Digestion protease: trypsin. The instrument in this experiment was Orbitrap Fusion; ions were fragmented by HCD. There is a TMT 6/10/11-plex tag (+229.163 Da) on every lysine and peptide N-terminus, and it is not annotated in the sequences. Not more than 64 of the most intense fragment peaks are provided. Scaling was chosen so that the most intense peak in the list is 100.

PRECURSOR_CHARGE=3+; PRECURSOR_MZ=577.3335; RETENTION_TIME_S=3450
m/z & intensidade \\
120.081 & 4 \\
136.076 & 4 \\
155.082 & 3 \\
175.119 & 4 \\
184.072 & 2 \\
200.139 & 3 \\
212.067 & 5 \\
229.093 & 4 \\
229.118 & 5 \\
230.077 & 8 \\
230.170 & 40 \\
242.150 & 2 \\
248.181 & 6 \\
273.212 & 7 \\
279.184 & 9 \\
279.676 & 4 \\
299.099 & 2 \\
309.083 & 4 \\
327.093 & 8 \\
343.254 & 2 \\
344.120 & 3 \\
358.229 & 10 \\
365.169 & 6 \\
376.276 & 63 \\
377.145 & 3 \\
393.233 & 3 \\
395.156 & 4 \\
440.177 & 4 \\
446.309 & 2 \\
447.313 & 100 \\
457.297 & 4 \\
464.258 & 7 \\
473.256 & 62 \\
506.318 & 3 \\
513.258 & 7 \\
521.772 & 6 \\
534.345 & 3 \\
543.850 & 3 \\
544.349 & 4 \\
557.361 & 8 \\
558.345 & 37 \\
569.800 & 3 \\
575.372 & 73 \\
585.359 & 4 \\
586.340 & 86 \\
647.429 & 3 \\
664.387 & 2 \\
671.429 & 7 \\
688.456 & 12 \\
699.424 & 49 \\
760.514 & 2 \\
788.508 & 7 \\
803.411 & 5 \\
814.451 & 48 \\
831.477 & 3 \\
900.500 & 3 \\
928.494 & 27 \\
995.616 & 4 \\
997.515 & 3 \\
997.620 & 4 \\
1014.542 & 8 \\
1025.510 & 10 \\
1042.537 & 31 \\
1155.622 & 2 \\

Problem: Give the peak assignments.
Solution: 447.313 -> y2; 586.340 -> b3; 575.372 -> y3; 376.276 -> y1; 473.256 -> b2; 699.424 -> b4; 814.451 -> b5; 230.170 -> whole tag; 558.345 -> a3; 1042.537 -> b7; 928.494 -> b6; 688.456 -> y4; 1025.510 -> b7-17; 358.229 -> b1; 1014.542 -> y7-17; 557.361 -> y3-18; 230.077 -> int DN; 671.429 -> y4-17; 229.118 -> int DL; 229.093 -> int NN; 279.676 -> y3-17^2; 344.120 -> int DNN; 900.500 -> a6; 1155.622 -> b8; 242.150 -> int LQ

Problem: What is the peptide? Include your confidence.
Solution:
1. QDLIDNNLQAK, probability 99%

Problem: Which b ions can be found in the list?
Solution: b1, b2, b3, b4, b5, b6, b7 and b8.